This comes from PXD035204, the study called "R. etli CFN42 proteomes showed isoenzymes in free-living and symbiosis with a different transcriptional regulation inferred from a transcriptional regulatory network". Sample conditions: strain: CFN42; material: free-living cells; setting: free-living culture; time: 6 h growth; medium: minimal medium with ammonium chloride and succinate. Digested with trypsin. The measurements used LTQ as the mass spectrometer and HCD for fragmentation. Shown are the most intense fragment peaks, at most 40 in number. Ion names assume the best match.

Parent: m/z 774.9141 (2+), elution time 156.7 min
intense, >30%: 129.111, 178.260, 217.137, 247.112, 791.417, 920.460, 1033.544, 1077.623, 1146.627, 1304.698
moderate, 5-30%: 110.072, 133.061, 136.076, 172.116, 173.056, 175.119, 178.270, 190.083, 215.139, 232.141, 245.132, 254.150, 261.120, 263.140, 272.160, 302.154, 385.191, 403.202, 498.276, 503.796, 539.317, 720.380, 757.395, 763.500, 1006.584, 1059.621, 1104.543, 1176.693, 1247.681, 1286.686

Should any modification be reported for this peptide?
No reportable modification.

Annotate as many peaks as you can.
  175.119 y1 +R
  232.141 y2 +G
  720.380 y6
  791.417 y7 +A
  920.460 y8 +E
  1033.544 y9 +L
  1146.627 y10 +I
  1247.681 y11 +T
  1304.698 y12 +G
  245.132 b2 +MI
  302.154 b3 +G
  403.202 b4 +T
  1286.686 y12-H2O
  385.191 b4-H2O
  498.276 b5-H2O
  217.137 a2
  215.139 internal-TI
  254.150 internal-IGT-H2O
  272.160 internal-IGT

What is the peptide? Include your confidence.
MIGTILEANNFLGR, 99%

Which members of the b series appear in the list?
b2, b3 and b4.

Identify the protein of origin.
Large ribosomal subunit assembly factor BipA (typA, Q2K3C5), residues 205 to 218.